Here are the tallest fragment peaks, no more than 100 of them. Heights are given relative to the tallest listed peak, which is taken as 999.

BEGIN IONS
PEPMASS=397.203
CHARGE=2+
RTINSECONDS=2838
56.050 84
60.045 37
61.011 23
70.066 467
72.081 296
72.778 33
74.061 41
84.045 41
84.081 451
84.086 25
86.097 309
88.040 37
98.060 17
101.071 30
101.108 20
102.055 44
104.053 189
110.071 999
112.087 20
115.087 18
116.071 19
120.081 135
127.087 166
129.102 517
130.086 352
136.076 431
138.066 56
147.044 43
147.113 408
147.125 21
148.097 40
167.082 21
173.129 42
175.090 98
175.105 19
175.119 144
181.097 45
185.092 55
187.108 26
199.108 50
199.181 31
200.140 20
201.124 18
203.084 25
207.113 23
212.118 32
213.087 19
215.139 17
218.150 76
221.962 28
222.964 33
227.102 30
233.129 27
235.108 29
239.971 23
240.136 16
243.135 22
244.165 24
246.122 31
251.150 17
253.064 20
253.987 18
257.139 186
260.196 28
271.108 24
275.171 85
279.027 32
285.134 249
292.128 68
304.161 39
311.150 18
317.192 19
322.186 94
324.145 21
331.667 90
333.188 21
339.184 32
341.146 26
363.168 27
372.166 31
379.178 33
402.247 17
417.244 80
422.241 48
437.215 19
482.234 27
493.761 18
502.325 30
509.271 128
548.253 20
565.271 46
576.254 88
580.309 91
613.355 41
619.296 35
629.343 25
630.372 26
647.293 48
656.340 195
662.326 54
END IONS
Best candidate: HFSFGAK [0.99]
Modified residues: none; Formula: C38H52N10O9; Theoretical neutral mass: 792.3919 Da; Bonds covered: 6 of 6; Observed mass: 792.391 Da; Stretches of unproven order: none
Identified fragments:
mz,ion
147.11,y(1)
218.15,y(2)
275.17,y(3)
422.24,y(4)
509.27,y(5)
656.34,y(6)
285.13,b(2)
372.17,b(3)
576.25,b(5)
647.29,b(6)
129.10,y(1)-H2O
130.09,y(1)-NH3
200.14,y(2)-H2O
201.12,y(2)-NH3
257.14,a(2)
619.30,a(6)
292.13,int SFG
363.17,int SFGA
60.05,imm(S)
84.08,imm(K-NH3)
101.11,imm(K)
110.07,imm(H)
120.08,imm(F)

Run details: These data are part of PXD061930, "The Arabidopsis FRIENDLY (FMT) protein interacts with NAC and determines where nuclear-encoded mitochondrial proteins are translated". Species of origin: Arabidopsis thaliana. Sample conditions: material: seedlings; time: 8 days growth, 6 h biotin labelling; medium: liquid medium; extract: streptavidin-purified biotinylated proteins, on-bead trypsin digest. Enzyme used for proteolysis: trypsin. Instrument of acquisition: Q Exactive Plus.